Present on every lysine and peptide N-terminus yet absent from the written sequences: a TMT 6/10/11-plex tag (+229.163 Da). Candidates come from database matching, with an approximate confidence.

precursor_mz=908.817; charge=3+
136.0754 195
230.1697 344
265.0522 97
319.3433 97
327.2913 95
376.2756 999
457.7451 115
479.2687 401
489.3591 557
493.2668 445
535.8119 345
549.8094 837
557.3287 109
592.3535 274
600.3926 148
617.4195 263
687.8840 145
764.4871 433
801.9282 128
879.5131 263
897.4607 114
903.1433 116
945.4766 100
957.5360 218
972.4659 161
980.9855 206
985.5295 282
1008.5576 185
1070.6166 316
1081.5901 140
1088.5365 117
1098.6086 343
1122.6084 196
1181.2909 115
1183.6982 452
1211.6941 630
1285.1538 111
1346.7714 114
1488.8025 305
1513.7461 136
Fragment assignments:
- 376.2756: y1
- 489.3591: y2
- 617.4195: y3
- 764.4871: y4
- 879.5131: y5
- 1008.5576: y6
- 1122.6084: y7
- 1513.7461: y10
- 457.7451: b6++
- 985.5295: b7
- 493.2668: b7++
- 1098.6086: b8
- 549.8094: b8++
- 1211.6941: b9
- 687.8840: b10++
- 1488.8025: b11
- 801.9282: b12++
- 980.9855: b15++
- 600.3926: y3-NH3
- 557.3287: b3-NH3
- 897.4607: b6-NH3
- 1081.5901: b8-NH3
- 972.4659: b15-NH3++
- 957.5360: a7
- 1070.6166: a8
- 1183.6982: a9
- 903.1433: precursor-NH3+++
- 136.0754: Imm-Y
- 230.1697: whole tag
Putative peptide: TSRPENAIIYNNNEDFQIK
P(correct): 0.99
Modifications: only the fixed ones
Calculated monoisotopic mass: 2723.4284 Da
Bonds covered: 13 of 18
Species: Canis lupus
Stretches of unproven order: T1-N6

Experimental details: Origin (species): Canis lupus familiaris. The sample: strain: MDCK-II. The peptides come from proteins digested with trypsin. Which instrument? Orbitrap Fusion Lumos.